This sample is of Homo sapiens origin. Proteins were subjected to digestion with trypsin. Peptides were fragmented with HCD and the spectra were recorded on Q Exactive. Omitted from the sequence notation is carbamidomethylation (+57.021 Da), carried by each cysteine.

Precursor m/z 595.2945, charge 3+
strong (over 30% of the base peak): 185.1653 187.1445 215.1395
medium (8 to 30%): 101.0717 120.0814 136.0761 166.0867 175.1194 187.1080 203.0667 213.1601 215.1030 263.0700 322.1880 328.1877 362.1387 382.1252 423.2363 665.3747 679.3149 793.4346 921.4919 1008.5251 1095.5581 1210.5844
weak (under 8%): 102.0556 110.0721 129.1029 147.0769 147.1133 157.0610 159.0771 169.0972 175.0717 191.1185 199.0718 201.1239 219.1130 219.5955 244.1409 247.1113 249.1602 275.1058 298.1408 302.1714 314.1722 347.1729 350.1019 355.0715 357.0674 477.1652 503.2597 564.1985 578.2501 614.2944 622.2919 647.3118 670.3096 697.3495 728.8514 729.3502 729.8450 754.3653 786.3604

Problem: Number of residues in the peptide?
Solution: Its length is 14 residues.

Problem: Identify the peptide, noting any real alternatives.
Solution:
  IVDVM(+15.99)DSSQQK(+114.04)TFR | 0.99

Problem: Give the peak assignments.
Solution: imm(Q) (101.0717), imm(F) (120.0814), int. SS-CO (147.0769), int. SS-H2O (157.0610), int. SS (175.0717), y1 (175.1194), a2 (185.1653), int. VD-CO (187.1080), int. DS (203.0667), b2 (213.1601), int. VD (215.1030), int. VM(+15.99) (247.1113), int. M(+15.99)D (263.0700), int. VDV (314.1722), y2 (322.1880), b3 (328.1877), int. M(+15.99)DS (350.1019), int. DVM(+15.99) (362.1387), y3 (423.2363), int. DVM(+15.99)D (477.1652), y10-CH4SO²⁺ (647.3118), y4 (665.3747), y10-H2O²⁺ (670.3096), y10²⁺ (679.3149), y11²⁺ (728.8514), y11²⁺ 13C (729.3502), y11²⁺ 13C2 (729.8450), y12-CH4SO²⁺ (754.3653), y12²⁺ (786.3604), y5 (793.4346), y6 (921.4919), y7 (1008.5251), y8 (1095.5581), y9 (1210.5844)

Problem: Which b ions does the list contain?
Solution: b2 and b3.

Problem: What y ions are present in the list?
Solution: y1, y2, y3, y4, y5, y6, y7, y8, y9, y10, y11 and y12.

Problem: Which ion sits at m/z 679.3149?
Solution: Peak m/z 679.3149 -> y10²⁺: the last 10 residues (MDSSQQKTFR), charge 2+.

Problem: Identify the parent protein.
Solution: WD repeat and HMG-box DNA-binding protein 1 (WDHD1, O75717), residues 120 to 133.